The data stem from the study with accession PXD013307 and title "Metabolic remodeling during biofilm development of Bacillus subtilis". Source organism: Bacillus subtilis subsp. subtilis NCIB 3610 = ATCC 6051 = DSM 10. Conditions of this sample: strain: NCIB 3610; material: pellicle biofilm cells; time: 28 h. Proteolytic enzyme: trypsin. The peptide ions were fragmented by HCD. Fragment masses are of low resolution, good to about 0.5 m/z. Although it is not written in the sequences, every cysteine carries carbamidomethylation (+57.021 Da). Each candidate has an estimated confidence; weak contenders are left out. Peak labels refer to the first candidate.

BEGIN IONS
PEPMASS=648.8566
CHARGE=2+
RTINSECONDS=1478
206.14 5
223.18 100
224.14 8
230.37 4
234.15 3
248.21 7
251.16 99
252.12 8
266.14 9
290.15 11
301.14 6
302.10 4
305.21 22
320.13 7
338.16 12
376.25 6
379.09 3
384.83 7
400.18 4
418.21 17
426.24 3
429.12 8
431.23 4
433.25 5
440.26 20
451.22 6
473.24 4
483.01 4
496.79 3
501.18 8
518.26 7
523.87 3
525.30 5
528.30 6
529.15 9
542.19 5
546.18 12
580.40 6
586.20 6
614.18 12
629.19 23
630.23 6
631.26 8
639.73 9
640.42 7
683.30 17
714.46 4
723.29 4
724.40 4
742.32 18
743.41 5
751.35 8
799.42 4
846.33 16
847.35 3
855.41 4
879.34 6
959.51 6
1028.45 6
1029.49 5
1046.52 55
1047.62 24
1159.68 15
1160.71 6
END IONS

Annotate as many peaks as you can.
- 248.21: y2
- 305.21: y3
- 418.21: y4
- 546.18: y5
- 683.30: y6
- 846.33: y7
- 959.51: y8
- 1046.52: y9
- 523.87: y9++
- 1159.68: y10
- 580.40: y10++
- 251.16: b2
- 338.16: b3
- 451.22: b4
- 614.18: b5
- 751.35: b6
- 879.34: b7
- 440.26: b7++
- 400.18: y4-H2O
- 528.30: y5-H2O
- 1028.45: y9-H2O
- 320.13: b3-H2O
- 433.25: b4-H2O
- 223.18: a2
- 639.73: p-H2O++
- 847.35: y7 13C
- 1047.62: y9 13C
- 1160.71: y10 13C

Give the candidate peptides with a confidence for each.
HLSIYHQIGTK
Reliability: 99%

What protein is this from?
Uncharacterized protein YjcH (yjcH, O31630), residues 172 to 182.

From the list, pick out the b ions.
b2, b3, b4, b5, b6 and b7.